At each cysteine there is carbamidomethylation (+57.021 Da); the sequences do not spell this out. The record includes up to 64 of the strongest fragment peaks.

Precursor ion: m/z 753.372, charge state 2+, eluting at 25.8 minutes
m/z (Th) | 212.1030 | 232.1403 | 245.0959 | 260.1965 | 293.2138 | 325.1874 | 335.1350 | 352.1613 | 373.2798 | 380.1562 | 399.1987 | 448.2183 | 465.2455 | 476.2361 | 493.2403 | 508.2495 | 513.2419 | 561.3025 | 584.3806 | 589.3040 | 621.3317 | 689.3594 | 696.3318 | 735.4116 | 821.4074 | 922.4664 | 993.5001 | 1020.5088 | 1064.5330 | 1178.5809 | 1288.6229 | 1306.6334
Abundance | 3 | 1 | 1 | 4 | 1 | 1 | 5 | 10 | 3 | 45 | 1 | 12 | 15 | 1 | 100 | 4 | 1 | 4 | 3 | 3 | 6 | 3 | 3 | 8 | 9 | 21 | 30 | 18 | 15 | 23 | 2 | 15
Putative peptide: AQQNAATAEIFEGR, 99%
PTMs: none
Matched peaks:
232.1403,y2
508.2495,y4
513.2419,b5
621.3317,y5
821.4074,y7
922.4664,y8
993.5001,y9
1064.5330,y10
1178.5809,y11
1288.6229,y12-H2O
1306.6334,y12

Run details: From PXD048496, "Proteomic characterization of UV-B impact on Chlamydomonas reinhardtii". The biological material was derived from Chlamydomonas reinhardtii. Sample conditions: material: cells, membrane-enriched pellet; treatment: UV-B; time: 16 h; medium: High Salt Medium. enzyme=trypsin. The peptides were measured on Q Exactive HF.